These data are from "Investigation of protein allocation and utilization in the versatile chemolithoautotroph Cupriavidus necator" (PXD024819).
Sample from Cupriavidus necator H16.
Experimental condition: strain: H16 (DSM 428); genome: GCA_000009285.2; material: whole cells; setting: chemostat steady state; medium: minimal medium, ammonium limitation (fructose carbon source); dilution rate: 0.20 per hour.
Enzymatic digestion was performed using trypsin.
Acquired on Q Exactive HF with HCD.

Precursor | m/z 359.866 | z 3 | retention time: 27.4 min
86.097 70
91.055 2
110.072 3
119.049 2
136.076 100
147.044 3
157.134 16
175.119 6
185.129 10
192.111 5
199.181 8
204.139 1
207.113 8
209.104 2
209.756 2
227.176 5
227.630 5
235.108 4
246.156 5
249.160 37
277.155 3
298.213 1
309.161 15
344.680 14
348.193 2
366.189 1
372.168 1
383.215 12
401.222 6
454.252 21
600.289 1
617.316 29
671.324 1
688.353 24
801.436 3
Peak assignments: 175.119 -> y1, 246.156 -> y2, 383.215 -> y3, 192.111 -> y3^2, 454.252 -> y4, 227.630 -> y4^2, 617.316 -> y5, 309.161 -> y5^2, 688.353 -> y6, 344.680 -> y6^2, 801.436 -> y7, 401.222 -> y7^2, 277.155 -> b2, 366.189 -> y3-NH3, 600.289 -> y5-NH3, 671.324 -> y6-NH3, 249.160 -> a2, 157.134 -> int LA-CO, 185.129 -> int LA, 199.181 -> int IL-CO, 207.113 -> int AY-CO, 209.104 -> int AH, 227.176 -> int IL, 235.108 -> int AY, 298.213 -> int ILA, 348.193 -> int LAY, 372.168 -> int YAH, 86.097 -> imm(L/I), 110.072 -> imm(H), 136.076 -> imm(Y)
Candidate peptides: {"YILAYAHAR": 0.99}
Chemical formula: C51H76N14O12; Calculated monoisotopic mass: 1076.5767 Da; Intensity explained: 98%; Bond coverage: 7 of 8; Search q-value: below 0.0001; Protein match: Uptake hydrogenase large subunit (hoxG, P31891); Residues: 417-425; Species: Cupriavidus necator; Neutral mass: 1076.576 Da